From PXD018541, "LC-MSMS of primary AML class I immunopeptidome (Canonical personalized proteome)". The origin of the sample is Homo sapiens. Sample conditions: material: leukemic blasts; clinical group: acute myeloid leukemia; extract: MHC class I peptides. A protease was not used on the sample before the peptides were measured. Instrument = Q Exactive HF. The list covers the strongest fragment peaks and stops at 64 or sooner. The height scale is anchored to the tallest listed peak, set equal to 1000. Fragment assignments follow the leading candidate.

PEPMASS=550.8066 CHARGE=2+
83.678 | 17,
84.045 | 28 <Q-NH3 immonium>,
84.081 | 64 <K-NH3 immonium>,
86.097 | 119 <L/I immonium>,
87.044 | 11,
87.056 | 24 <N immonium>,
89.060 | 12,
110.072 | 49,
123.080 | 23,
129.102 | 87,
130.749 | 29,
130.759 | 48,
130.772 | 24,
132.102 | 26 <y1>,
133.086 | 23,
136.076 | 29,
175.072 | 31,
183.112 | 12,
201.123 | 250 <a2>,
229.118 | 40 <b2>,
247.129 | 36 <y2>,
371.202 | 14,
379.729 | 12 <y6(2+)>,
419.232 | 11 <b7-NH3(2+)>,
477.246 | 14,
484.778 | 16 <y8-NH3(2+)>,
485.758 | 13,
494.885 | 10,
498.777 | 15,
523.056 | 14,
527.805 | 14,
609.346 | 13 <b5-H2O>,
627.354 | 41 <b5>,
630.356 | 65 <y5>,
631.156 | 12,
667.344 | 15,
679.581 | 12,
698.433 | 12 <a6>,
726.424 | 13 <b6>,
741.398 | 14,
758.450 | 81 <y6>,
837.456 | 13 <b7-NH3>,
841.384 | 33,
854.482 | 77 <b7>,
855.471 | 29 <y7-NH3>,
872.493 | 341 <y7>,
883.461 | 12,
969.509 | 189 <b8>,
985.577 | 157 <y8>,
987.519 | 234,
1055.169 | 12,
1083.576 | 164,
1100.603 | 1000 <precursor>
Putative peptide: DLNKRVQDL
Chance of being right: 0.99
Mods: none
Formula: C46H81N15O16
Monoisotopic mass: 1099.5986 Da
Precursor error: +0.1 ppm
From protein: Alpha-taxilin (TXLNA, P40222)
Location: 480-488
Observed mass: 1099.599 Da